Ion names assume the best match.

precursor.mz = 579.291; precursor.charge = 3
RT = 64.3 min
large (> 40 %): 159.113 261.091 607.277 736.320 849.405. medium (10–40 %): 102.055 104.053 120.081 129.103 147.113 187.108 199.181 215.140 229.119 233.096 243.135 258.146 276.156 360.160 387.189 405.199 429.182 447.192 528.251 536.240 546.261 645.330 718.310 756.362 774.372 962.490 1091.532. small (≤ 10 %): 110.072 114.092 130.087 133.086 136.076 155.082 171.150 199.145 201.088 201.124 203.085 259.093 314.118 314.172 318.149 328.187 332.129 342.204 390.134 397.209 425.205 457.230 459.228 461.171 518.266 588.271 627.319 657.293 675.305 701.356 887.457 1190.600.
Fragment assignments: 147.11 y1 +K | 276.16 y2 +E | 405.20 y3 +E | 536.24 y4 +M | 607.28 y5 +A | 736.32 y6 +E | 849.41 y7 +I | 425.21 y7^2 | 962.49 y8 +L | 1091.53 y9 +E | 1190.60 y10 +V | 187.11 b2 +SV | 318.15 b3 +M | 447.19 b4 +E | 546.26 b5 +V | 645.33 b6 +V | 774.37 b7 +E | 887.46 b8 +L | 129.10 y1-H2O | 130.09 y1-NH3 | 258.15 y2-H2O | 387.19 y3-H2O | 718.31 y6-H2O | 429.18 b4-H2O | 528.25 b5-H2O | 627.32 b6-H2O | 756.36 b7-H2O | 159.11 a2 | 518.27 a5 | 171.15 int(VV-CO) | 199.15 int(VV) | 201.09 int(EA) | 201.12 int(EV-CO) | 203.09 int(AM) | 215.14 int(EL-CO) | 229.12 int(EV) | 233.10 int(ME-CO) | 243.14 int(EL) | 259.09 int(EE) | 261.09 int(ME) | 314.12 int(EAM-H2O) | 314.17 int(IEA) | 328.19 int(EVV) | 332.13 int(EAM) | 342.20 int(VEL) | 360.16 int(VME) | 390.13 int(MEE) | 457.23 int(EVVE) | 459.23 int(VMEV) | 461.17 int(EAME) | 102.06 imm E | 104.05 imm M
Hits:
1) SVMEVVELIEAMEEK (99%)
Elemental formula: C74H126N16O27S2
Calculated mass: 1734.8420 Da
Neutral mass: 1734.851 Da
Order taken from the database: S1-V2

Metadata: Proteolysis was carried out with trypsin. MS2 spectra: HCD, acquired on Orbitrap Exploris 480.